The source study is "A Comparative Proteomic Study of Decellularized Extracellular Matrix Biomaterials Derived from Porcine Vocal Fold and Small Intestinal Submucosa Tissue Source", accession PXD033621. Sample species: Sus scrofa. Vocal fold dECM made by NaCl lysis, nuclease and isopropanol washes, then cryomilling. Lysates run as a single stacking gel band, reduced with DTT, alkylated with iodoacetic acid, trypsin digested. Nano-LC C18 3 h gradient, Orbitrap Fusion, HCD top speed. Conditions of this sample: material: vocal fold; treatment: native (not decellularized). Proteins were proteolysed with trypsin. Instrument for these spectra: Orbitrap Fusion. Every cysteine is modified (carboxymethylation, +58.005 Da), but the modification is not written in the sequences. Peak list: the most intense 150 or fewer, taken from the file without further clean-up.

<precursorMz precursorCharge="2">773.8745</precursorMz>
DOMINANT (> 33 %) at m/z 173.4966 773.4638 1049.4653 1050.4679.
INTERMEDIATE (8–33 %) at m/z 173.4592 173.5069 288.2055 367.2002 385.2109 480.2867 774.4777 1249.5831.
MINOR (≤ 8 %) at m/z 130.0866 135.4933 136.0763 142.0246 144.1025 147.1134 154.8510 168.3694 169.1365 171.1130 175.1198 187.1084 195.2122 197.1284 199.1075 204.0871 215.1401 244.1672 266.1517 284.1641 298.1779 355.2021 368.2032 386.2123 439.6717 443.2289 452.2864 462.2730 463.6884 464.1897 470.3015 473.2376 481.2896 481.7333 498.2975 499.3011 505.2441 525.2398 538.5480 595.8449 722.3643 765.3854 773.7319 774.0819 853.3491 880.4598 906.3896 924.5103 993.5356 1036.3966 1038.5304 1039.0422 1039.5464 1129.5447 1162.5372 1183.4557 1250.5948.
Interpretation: TPVSIPVCDDSTVR [0.99]
Modified residues: only the fixed ones
Theoretical neutral mass: 1545.7345 Da
Precursor mass error: -0.0 ppm
Cleavages seen: 7 of 13
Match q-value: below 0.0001
Precursor neutral mass: 1545.734 Da
Peak identities: 175.1198 (y1), 462.2730 (y4), 853.3491 (y7), 1049.4653 (y9), 525.2398 (y9^2+), 1162.5372 (y10), 1249.5831 (y11), 199.1075 (b2), 298.1779 (b3), 385.2109 (b4), 498.2975 (b5), 367.2002 (b4-H2O), 480.2867 (b5-H2O), 171.1130 (a2), 470.3015 (a5), 169.1365 (PV-CO internal), 187.1084 (VS internal), 197.1284 (PV internal), 266.1517 (PVS-H2O internal), 284.1641 (PVS internal), 368.2032 (b4-H2O isotope), 386.2123 (b4 isotope), 481.2896 (b5-H2O isotope), 499.3011 (b5 isotope), 1050.4679 (y9 isotope), 1250.5948 (y11 isotope)